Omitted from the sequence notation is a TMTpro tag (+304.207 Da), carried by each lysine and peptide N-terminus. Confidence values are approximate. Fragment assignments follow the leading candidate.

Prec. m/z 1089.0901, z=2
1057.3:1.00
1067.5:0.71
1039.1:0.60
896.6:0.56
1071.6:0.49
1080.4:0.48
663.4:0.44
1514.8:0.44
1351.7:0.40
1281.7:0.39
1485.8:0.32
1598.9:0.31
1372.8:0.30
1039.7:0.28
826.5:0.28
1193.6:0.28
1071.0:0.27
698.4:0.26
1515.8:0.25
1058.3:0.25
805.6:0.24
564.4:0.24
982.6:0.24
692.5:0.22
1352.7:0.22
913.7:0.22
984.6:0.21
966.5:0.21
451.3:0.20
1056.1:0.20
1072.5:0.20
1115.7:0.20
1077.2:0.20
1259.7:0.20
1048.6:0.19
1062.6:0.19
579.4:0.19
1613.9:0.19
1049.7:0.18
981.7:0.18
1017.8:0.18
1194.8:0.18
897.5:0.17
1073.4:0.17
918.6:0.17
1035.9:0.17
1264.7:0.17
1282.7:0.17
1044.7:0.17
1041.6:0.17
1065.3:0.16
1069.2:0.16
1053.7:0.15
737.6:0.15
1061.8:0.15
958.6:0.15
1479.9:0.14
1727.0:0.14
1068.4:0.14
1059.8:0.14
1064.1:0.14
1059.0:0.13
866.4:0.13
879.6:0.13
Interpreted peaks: 564.4 = b3 | 663.4 = b4 | 698.4 = y6 | 826.5 = b5 | 879.6 = y8-NH3 | 896.6 = y8 | 897.5 = y8 M+1 | 913.7 = b6 | 966.5 = b7-H2O | 984.6 = b7 | 1080.4 = precursor-H2O 2+ | 1193.6 = y11 | 1194.8 = y11 M+1 | 1264.7 = y12 | 1281.7 = b10 | 1282.7 = b10 M+1 | 1351.7 = y13 | 1352.7 = y13 M+1 | 1479.9 = b12 | 1514.8 = y14 | 1515.8 = y14 M+1 | 1613.9 = y15
Plausible peptides:
1. STAVYSATPVPTPSLPER - 90%
Modified residues: only the fixed ones
Molecular formula: C91[13C]7H158N22[15N]2O31
Error: -2.0 ppm
Intensity explained: 37%
Cleavages seen: 7 of 17
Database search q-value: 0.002
Species: Homo sapiens

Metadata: Organism(s): Homo sapiens. Recorded for this sample: strain: HEK293T; material: cultured cells; extract: AHA-labelled newly synthesized proteins, streptavidin enrichment. enzyme=trypsin. Spectra from Orbitrap Fusion Lumos, fragmentation method CID. Fragment m/z values are accurate only to about 0.5.